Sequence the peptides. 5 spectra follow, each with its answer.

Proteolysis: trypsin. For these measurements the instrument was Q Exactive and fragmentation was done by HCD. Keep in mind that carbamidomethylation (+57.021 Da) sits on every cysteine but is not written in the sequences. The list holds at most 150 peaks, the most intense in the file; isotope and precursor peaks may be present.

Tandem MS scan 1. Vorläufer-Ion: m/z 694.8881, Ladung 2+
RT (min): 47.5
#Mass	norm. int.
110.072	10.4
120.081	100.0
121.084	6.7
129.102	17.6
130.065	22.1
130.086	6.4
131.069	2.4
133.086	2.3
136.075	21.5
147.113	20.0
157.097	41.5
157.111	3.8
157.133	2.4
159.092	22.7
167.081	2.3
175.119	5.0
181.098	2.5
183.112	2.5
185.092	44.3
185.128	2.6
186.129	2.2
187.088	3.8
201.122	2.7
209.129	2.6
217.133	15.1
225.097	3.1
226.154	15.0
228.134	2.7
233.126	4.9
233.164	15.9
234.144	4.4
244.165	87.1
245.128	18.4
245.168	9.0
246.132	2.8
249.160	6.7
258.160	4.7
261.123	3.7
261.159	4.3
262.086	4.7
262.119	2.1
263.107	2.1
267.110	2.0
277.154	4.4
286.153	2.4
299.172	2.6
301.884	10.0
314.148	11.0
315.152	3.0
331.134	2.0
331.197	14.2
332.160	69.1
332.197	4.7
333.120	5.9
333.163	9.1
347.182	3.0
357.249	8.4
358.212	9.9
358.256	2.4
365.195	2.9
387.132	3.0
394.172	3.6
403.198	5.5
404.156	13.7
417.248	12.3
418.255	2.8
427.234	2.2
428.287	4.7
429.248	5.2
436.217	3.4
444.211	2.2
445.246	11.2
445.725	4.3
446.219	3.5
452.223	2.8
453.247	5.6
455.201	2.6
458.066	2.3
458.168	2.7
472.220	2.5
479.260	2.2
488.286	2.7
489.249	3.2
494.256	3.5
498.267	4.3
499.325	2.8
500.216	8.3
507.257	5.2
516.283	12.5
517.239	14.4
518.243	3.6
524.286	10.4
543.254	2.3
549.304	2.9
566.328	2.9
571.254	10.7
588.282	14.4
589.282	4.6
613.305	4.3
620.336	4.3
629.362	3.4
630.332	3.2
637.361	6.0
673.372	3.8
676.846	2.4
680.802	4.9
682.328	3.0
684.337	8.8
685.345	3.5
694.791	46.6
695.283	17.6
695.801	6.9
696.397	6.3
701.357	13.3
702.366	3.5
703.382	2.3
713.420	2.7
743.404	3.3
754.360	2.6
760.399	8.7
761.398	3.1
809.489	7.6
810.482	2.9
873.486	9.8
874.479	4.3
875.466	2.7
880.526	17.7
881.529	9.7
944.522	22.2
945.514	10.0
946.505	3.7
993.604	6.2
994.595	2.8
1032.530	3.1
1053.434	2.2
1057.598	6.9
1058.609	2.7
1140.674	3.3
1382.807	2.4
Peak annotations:
- 120.081: imm(F)
- 121.084: imm(F) M+1
- 129.102: y1-H2O
- 130.086: y1-NH3
- 147.113: y1
- 157.097: a2
- 157.133: IA-CO internal
- 167.081: b2-H2O
- 185.092: b2
- 185.128: IA internal
- 217.133: PF-CO internal
- 226.154: y2-H2O
- 228.134: LN internal
- 233.164: FI-CO internal
- 244.165: y2
- 245.128: PF internal
- 245.168: y2 M+1
- 246.132: PF internal M+1
- 261.159: FI internal
- 262.086: NM[+15.9949] internal
- 299.172: ALN internal
- 314.148: b3-H2O
- 315.152: b3-H2O M+1
- 332.160: b3
- 332.197: FIA internal
- 333.120: NM[+15.9949]A internal
- 333.163: b3 M+1
- 357.249: y3
- 358.212: PFI internal
- 358.256: y3 M+1
- 403.198: M[+15.9949]AAI internal
- 404.156: NM[+15.9949]AA internal
- 417.248: a4
- 418.255: a4 M+1
- 427.234: b4-H2O
- 428.287: y4
- 429.248: PFIA internal
- 445.246: b4
- 488.286: a5
- 498.267: b5-H2O
- 499.325: y5
- 516.283: b5
- 629.362: b6
- 743.404: b7
- 760.399: y7
- 761.398: y7 M+1
- 809.489: y8-CH4SO
- 873.486: y8
- 880.526: y9-CH4SO
- 881.529: y9-CH4SO M+1
- 944.522: y9
- 993.604: y10-CH4SO
- 1032.530: b10
- 1057.598: y10
- 1058.609: y10 M+1
- 1140.674: y11-CH4SO
Hits: {"SPFIALNM[+15.9949]AAIPK": "99%"}
Mass error: +6.0 ppm | Intensity explained: 60%

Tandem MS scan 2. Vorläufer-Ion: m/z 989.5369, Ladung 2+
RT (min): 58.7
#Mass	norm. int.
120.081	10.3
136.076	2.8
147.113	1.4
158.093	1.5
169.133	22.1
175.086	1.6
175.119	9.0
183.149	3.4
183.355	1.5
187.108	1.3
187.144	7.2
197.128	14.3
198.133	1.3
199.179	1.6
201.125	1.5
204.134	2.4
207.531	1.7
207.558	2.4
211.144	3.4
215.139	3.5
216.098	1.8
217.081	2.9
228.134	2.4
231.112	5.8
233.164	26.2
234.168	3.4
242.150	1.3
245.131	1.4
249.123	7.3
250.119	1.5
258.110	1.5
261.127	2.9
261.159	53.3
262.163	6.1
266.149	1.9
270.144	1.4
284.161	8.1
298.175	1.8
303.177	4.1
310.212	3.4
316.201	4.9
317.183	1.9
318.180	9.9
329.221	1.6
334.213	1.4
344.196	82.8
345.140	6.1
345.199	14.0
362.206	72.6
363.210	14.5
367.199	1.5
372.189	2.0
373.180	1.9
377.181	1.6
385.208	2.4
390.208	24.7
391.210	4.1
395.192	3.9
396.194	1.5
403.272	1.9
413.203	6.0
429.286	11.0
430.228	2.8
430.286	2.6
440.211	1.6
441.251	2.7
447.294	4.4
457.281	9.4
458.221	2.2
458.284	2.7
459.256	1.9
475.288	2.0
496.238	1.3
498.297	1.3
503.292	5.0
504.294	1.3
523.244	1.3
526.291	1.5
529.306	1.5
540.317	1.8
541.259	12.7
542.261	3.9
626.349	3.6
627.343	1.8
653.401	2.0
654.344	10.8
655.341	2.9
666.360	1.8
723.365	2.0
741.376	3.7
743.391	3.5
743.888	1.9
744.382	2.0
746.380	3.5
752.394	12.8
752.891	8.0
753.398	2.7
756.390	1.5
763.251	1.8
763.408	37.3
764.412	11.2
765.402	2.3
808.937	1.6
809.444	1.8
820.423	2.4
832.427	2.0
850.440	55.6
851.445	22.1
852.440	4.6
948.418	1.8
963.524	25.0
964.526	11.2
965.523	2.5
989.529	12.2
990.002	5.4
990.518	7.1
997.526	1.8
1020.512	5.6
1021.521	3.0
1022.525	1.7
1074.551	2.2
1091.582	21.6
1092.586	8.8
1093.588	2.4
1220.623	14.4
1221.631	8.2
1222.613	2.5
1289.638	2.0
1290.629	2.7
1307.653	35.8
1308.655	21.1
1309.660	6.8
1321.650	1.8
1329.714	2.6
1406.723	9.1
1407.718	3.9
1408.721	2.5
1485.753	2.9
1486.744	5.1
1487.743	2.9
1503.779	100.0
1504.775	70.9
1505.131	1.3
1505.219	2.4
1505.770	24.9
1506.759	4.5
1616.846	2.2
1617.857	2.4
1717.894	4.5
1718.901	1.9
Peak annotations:
- 120.081: imm(F)
- 136.076: imm(Y)
- 158.093: y1-NH3
- 169.133: PV-CO internal
- 175.119: y1
- 183.149: LP-CO internal
- 187.108: VS internal
- 187.144: TL-CO internal
- 197.128: PV internal
- 198.133: PV internal M+1
- 211.144: LP internal
- 215.139: TL internal
- 216.098: SQ internal
- 217.081: SE internal
- 231.112: FT-H2O internal
- 233.164: a2
- 234.168: a2 M+1
- 242.150: QI internal
- 249.123: FT internal
- 258.110: EQ internal
- 261.159: b2
- 262.163: b2 M+1
- 266.149: PVS-H2O internal
- 284.161: PVS internal
- 298.175: ISP internal
- 303.177: y2
- 310.212: LPV internal
- 334.213: a3
- 344.196: b3-H2O
- 345.140: SEQ internal
- 345.199: b3-H2O M+1
- 362.206: b3
- 363.210: b3 M+1
- 373.180: y3-NH3
- 390.208: y3
- 391.210: y3 M+1
- 413.203: PVSE internal
- 447.294: a4
- 457.281: b4-H2O
- 458.221: SEQI internal
- 458.284: b4-H2O M+1
- 459.256: FTLP internal
- 475.288: b4
- 503.292: y4
- 504.294: y4 M+1
- 541.259: PVSEQ internal
- 542.261: PVSEQ internal M+1
- 653.401: b6-H2O
- 654.344: PVSEQI internal
- 666.360: y5
- 743.391: y13-H2O^2+
- 743.888: y13-H2O^2+ M+1
- 746.380: y6-NH3
- 752.394: y13^2+
- 752.891: y13^2+ M+1
- 753.398: y13^2+ M+2
- 763.408: y6
- 764.412: y6 M+1
- 808.937: y14^2+
- 809.444: y14^2+ M+1
- 832.427: y7-H2O
- 850.440: y7
- 851.445: y7 M+1
- 963.524: y8
- 964.526: y8 M+1
- 965.523: y8 M+2
- 989.529: p^2+
- 997.526: b9-H2O
- 1074.551: y9-NH3
- 1091.582: y9
- 1092.586: y9 M+1
- 1093.588: y9 M+2
- 1220.623: y10
- 1221.631: y10 M+1
- 1289.638: y11-H2O
- 1290.629: y11-NH3
- 1307.653: y11
- 1308.655: y11 M+1
- 1309.660: y11 M+2
- 1406.723: y12
- 1407.718: y12 M+1
- 1408.721: y12 M+2
- 1485.753: y13-H2O
- 1486.744: y13-NH3
- 1487.743: y13-NH3 M+1
- 1503.779: y13
- 1504.775: y13 M+1
- 1505.770: y13 M+2
- 1717.894: y15
- 1718.901: y15 M+1
Hits: {"IFTLPVSEQISPYISQR": "99%"}
Mass error: +1.1 ppm | Intensity explained: 87%

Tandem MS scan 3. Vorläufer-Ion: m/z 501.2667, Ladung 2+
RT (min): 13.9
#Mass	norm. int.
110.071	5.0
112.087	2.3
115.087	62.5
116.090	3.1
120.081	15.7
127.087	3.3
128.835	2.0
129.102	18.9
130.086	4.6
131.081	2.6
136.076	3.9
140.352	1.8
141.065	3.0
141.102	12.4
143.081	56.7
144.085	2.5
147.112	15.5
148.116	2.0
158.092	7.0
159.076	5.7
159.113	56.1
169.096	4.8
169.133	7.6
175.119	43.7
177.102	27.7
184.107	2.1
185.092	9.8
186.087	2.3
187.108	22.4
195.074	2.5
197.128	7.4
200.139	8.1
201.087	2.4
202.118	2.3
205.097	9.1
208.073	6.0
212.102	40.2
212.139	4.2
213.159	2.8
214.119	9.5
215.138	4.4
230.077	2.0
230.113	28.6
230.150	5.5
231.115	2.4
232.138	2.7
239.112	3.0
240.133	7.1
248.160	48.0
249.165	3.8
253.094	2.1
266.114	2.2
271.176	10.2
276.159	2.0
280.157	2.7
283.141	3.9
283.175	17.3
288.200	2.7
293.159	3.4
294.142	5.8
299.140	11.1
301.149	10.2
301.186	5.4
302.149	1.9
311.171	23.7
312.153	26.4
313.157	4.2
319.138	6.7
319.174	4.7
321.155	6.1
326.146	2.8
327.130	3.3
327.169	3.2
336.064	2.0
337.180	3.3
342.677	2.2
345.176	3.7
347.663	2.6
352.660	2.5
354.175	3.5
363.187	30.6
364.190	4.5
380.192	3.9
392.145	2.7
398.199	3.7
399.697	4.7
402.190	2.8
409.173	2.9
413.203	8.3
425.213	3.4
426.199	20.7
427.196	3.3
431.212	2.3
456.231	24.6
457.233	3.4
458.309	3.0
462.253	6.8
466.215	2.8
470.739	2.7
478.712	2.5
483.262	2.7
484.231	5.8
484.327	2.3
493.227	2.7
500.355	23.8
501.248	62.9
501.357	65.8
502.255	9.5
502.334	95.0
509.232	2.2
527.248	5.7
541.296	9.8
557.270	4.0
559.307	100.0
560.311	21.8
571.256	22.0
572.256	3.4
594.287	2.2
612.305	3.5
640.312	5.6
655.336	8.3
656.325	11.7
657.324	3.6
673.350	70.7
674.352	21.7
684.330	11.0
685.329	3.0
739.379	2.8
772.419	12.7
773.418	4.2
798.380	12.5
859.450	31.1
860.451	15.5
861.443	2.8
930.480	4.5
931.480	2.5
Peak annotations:
- 115.087: a2
- 116.090: a2 M+1
- 129.102: y1-H2O
- 130.086: y1-NH3
- 131.081: AS-CO internal
- 141.065: AS-H2O internal
- 143.081: b2
- 144.085: b2 M+1
- 147.112: y1
- 148.116: y1 M+1
- 159.076: AS internal
- 159.113: SV-CO internal
- 169.096: SV-H2O internal
- 169.133: PV-CO internal
- 187.108: SV internal
- 197.128: PV internal
- 202.118: a3
- 212.102: b3-H2O
- 214.119: VN internal
- 230.113: b3
- 230.150: y2-H2O
- 231.115: b3 M+1
- 248.160: y2
- 249.165: y2 M+1
- 280.157: y5^2+
- 283.141: SVN-H2O internal
- 301.149: SVN internal
- 302.149: SVN internal M+1
- 311.171: b4-H2O
- 312.153: PVD internal
- 313.157: PVD internal M+1
- 337.180: y6^2+
- 345.176: y3-H2O
- 363.187: y3
- 364.190: y3 M+1
- 413.203: PVDT internal
- 425.213: b5-H2O
- 426.199: b5-NH3
- 462.253: y4
- 541.296: y5-H2O
- 559.307: y5
- 560.311: y5 M+1
- 655.336: y6-H2O
- 656.325: y6-NH3
- 657.324: y6-NH3 M+1
- 673.350: y6
- 674.352: y6 M+1
- 772.419: y7
- 773.418: y7 M+1
- 859.450: y8
- 860.451: y8 M+1
- 930.480: y9
- 931.480: y9 M+1
Hits: {"AASVNPVDTK": "99%"}
Mass error: -0.1 ppm | Intensity explained: 56%

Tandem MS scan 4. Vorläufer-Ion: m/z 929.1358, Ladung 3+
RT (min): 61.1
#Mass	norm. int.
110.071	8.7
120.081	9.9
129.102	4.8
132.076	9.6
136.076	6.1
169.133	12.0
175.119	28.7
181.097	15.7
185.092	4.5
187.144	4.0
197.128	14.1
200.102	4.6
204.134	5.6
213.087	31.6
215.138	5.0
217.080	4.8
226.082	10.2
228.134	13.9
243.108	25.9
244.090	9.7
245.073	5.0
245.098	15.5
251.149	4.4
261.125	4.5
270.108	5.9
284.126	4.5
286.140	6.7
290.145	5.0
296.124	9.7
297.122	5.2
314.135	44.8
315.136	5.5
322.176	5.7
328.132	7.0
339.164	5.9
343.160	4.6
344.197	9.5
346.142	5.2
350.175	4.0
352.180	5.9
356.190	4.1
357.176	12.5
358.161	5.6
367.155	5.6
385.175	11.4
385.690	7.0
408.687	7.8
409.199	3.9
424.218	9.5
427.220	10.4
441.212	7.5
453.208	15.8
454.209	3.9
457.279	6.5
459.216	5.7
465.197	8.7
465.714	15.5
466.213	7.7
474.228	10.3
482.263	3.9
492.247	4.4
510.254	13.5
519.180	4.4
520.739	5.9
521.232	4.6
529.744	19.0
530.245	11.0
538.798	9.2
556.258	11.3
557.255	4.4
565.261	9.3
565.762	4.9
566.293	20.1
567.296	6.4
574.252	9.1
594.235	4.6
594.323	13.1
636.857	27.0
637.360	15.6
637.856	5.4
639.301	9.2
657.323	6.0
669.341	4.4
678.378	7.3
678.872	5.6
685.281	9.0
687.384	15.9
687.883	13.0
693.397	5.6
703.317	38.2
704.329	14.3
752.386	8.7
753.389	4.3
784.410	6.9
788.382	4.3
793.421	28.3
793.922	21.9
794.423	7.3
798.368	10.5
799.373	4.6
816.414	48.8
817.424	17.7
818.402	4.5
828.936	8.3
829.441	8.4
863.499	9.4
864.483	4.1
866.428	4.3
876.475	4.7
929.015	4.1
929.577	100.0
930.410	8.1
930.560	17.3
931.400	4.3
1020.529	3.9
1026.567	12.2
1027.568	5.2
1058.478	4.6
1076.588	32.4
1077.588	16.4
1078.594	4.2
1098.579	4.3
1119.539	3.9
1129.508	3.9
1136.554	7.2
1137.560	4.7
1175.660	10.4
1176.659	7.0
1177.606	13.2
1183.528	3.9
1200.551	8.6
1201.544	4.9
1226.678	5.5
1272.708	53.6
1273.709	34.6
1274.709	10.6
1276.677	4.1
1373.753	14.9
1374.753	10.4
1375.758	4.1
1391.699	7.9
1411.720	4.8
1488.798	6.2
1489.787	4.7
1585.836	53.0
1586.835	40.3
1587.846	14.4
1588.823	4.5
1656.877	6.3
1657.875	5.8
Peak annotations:
- 110.071: imm(H)
- 120.081: imm(F)
- 136.076: imm(Y)
- 175.119: y1
- 181.097: b2-CH4SO
- 245.098: b2
- 284.126: APD internal
- 290.145: y2
- 296.124: PDT-H2O internal
- 314.135: PDT internal
- 315.136: PDT internal M+1
- 328.132: b3-H2O
- 339.164: EIN-H2O internal
- 344.197: PVF internal
- 346.142: b3
- 352.180: y5^2+
- 356.190: INQ internal
- 357.176: EIN internal
- 358.161: LDE internal
- 427.220: PTLD internal
- 441.212: b4-H2O
- 453.208: y3
- 454.209: y3 M+1
- 457.279: PVFI internal
- 510.254: b5-CH4SO
- 538.798: y8^2+
- 556.258: PTLDE internal
- 566.293: y4
- 567.296: y4 M+1
- 574.252: b5
- 636.857: y10^2+
- 637.360: y10^2+ M+1
- 637.856: y10^2+ M+2
- 639.301: b6-CH4SO
- 657.323: PDTPVF internal
- 669.341: PTLDEI internal
- 678.378: y11-H2O^2+
- 678.872: y11-NH3^2+
- 685.281: b6-H2O
- 687.384: y11^2+
- 687.883: y11^2+ M+1
- 752.386: b7-CH4SO
- 753.389: b7-CH4SO M+1
- 784.410: y13-H2O^2+
- 793.421: y13^2+
- 793.922: y13^2+ M+1
- 794.423: y13^2+ M+2
- 798.368: b7-H2O
- 799.373: b7-H2O M+1
- 828.936: y14^2+
- 829.441: y14^2+ M+1
- 866.428: b8-CH4SO
- 1058.478: b9
- 1076.588: y8
- 1077.588: y8 M+1
- 1078.594: y8 M+2
- 1129.508: b10
- 1136.554: b11-CH4SO
- 1137.560: b11-CH4SO M+1
- 1175.660: y9
- 1176.659: y9 M+1
- 1183.528: b11-NH3
- 1200.551: b11
- 1201.544: b11 M+1
- 1272.708: y10
- 1273.709: y10 M+1
- 1274.709: y10 M+2
- 1373.753: y11
- 1374.753: y11 M+1
- 1375.758: y11 M+2
- 1488.798: y12
- 1585.836: y13
- 1586.835: y13 M+1
- 1587.846: y13 M+2
- 1656.877: y14
- 1657.875: y14 M+1
Hits: {"M[+15.9949]PTLDEINQAAPDTPVFILHLYDR": "99%"}
Mass error: +2.3 ppm | Intensity explained: 55%

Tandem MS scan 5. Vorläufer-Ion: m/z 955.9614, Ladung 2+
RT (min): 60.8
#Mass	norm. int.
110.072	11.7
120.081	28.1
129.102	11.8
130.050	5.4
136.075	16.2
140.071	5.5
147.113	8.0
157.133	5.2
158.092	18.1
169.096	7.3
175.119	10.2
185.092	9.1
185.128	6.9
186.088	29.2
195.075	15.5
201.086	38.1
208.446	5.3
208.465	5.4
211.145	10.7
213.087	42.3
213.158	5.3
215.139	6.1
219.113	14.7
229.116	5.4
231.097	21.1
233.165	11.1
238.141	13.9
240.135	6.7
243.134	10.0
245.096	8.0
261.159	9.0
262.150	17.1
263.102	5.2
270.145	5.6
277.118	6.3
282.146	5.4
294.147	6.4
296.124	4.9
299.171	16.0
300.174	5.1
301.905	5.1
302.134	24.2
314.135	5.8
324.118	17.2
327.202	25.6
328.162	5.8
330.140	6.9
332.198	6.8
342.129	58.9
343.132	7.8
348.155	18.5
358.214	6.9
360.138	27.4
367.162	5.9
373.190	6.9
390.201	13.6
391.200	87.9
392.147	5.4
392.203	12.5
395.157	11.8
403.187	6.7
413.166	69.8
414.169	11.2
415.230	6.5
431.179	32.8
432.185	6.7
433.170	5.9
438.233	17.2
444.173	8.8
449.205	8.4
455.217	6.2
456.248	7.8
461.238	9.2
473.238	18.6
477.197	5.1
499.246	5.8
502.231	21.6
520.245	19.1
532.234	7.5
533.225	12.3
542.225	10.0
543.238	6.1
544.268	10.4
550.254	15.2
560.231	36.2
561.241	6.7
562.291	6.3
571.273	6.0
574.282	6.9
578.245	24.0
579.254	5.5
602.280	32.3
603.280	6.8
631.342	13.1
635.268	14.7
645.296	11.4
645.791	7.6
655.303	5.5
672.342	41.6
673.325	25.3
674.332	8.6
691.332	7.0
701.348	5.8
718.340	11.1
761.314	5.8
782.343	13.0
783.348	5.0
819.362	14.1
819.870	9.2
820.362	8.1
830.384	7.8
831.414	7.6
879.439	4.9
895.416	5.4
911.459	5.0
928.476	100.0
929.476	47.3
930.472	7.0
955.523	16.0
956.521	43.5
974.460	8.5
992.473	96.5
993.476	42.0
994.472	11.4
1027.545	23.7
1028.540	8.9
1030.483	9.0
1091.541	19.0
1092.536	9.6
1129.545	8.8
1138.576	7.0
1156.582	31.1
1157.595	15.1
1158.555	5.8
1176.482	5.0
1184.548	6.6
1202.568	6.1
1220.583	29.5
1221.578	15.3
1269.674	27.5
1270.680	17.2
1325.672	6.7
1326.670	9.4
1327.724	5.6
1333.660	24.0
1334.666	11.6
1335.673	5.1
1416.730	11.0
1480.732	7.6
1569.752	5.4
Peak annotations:
- 120.081: imm(F)
- 129.102: y1-H2O
- 147.113: y1
- 201.086: EA internal
- 211.145: PL internal
- 213.087: b2-H2O
- 215.139: IE-CO internal
- 219.113: AF internal
- 229.116: EV internal
- 231.097: b2
- 233.165: FI-CO internal
- 243.134: IE internal
- 245.096: PM[+15.9949] internal
- 261.159: FI internal
- 263.102: FD internal
- 277.118: y2-NH3
- 294.147: y2
- 302.134: TEA internal
- 327.202: y3-CH4SO
- 332.198: AFI internal
- 342.129: b3-H2O
- 343.132: b3-H2O M+1
- 348.155: EAF internal
- 358.214: PLF internal
- 360.138: b3
- 373.190: y3-H2O
- 390.201: FIE internal
- 391.200: y3
- 392.147: FDE internal
- 392.203: y3 M+1
- 413.166: b4-H2O
- 414.169: b4-H2O M+1
- 431.179: b4
- 432.185: b4 M+1
- 449.205: TEAF internal
- 461.238: EAFI internal
- 473.238: PLFD internal
- 502.231: y4-H2O
- 520.245: y4
- 560.231: b5-H2O
- 571.273: y5-CH4SO
- 578.245: b5
- 602.280: y10-NH3^2+
- 635.268: y5
- 673.325: b6-H2O
- 674.332: b6-H2O M+1
- 691.332: b6
- 718.340: y6-CH4SO
- 782.343: y6
- 783.348: y6 M+1
- 895.416: y7
- 928.476: y8-CH4SO
- 929.476: y8-CH4SO M+1
- 930.472: y8-CH4SO M+2
- 974.460: y8-H2O
- 992.473: y8
- 993.476: y8 M+1
- 994.472: y8 M+2
- 1027.545: y9-CH4SO
- 1028.540: y9-CH4SO M+1
- 1091.541: y9
- 1092.536: y9 M+1
- 1156.582: y10-CH4SO
- 1157.595: y10-CH4SO M+1
- 1202.568: y10-H2O
- 1220.583: y10
- 1221.578: y10 M+1
- 1269.674: y11-CH4SO
- 1270.680: y11-CH4SO M+1
- 1333.660: y11
- 1334.666: y11 M+1
- 1335.673: y11 M+2
- 1416.730: y12-CH4SO
- 1480.732: y12
Hits: {"ETEAFIEVPLFDEPM[+15.9949]K": "99%"}
Mass error: +3.3 ppm | Intensity explained: 67%